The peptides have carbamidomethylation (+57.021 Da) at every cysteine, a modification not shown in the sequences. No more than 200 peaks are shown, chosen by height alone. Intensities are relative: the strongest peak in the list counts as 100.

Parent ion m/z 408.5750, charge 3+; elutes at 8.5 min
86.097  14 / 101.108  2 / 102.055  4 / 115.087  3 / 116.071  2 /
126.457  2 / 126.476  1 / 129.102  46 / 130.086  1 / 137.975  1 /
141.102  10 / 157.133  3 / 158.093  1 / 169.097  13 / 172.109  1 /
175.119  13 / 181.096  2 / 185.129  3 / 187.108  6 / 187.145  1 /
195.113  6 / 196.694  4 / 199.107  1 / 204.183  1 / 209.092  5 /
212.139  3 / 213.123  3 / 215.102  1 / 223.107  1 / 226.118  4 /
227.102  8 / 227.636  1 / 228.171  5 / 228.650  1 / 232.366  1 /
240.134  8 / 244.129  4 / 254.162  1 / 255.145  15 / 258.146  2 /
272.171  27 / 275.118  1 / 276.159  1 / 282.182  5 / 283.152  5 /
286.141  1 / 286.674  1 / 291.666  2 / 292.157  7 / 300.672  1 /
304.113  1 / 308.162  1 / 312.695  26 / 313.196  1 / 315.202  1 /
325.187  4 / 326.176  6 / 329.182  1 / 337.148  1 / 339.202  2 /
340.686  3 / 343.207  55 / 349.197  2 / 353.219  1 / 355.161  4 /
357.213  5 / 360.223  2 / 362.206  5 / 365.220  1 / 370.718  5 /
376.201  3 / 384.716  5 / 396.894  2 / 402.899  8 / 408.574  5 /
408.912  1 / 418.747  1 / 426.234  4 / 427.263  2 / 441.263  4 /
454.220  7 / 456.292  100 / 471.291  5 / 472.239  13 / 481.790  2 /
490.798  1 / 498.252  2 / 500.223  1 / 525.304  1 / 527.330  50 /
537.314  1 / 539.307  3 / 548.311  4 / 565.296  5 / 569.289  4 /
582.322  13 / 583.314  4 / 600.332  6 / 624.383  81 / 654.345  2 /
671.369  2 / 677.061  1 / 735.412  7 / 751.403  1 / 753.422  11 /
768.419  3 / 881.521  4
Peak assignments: {"175.119": "y1", "272.171": "y2", "343.207": "y3", "172.109": "y3++", "456.292": "y4", "228.650": "y4++", "527.330": "y5", "624.383": "y6", "312.695": "y6++", "753.422": "y7", "490.798": "y9++", "548.311": "y10++", "244.129": "b2", "471.291": "b4", "600.332": "b5", "300.672": "b5++", "349.197": "b6++", "768.419": "b7", "384.716": "b7++", "525.304": "b10++", "158.093": "y1-NH3", "254.162": "y2-H2O", "255.145": "y2-NH3", "735.412": "y7-H2O", "481.790": "y9-H2O++", "539.307": "y10-H2O++", "226.118": "b2-H2O", "227.102": "b2-NH3", "325.187": "b3-H2O", "227.636": "b4-NH3++", "582.322": "b5-H2O", "583.314": "b5-NH3", "291.666": "b5-H2O++", "292.157": "b5-NH3++", "340.686": "b6-NH3++", "751.403": "b7-NH3", "376.201": "b7-NH3++", "101.108": "a1", "315.202": "a3", "402.899": "parent-NH3+++", "408.574": "parent+++", "141.102": "internal PA-CO", "157.133": "internal AL-CO", "169.097": "internal PA", "185.129": "internal AL", "187.108": "internal DV-CO", "215.102": "internal DV", "228.171": "internal VK", "240.134": "internal KE-H2O", "258.146": "internal KE", "282.182": "internal PAL", "339.202": "internal VKE-H2O", "353.219": "internal PALA", "357.213": "internal VKE", "426.234": "internal KEPA", "472.239": "internal DVKE", "86.097": "immonium L/I", "102.055": "immonium E", "313.196": "y6++ isotope", "408.912": "parent+++ isotope"}
Top hit: KDVKEPALAPR
Certainty: high
Modified residues: none; Chemical formula: C54H94N16O16; Precursor mass error: -0.2 ppm; Intensity explained: 79%; Backbone bonds with an ion: 9 of 10; Protein: Uncharacterized protein (SMACR_12071, A0A8S8ZY69); Protein positions: 727-737; Protein's organism: Sordaria macrospora; Residues whose order the peaks leave open: V3-K4

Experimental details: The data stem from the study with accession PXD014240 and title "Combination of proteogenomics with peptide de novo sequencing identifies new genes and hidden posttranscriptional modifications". The origin of the sample is Sordaria macrospora. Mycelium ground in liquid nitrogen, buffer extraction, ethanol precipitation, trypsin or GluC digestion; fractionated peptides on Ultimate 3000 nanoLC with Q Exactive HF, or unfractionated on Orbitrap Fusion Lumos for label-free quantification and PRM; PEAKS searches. The sample: strain: R19027 (wild type); genotype: wild type; genome: PRJNA391581; material: mycelium; time: 7 days; medium: BMM liquid medium; method: trypsin digestion, pH 8. The proteins were cleaved with trypsin.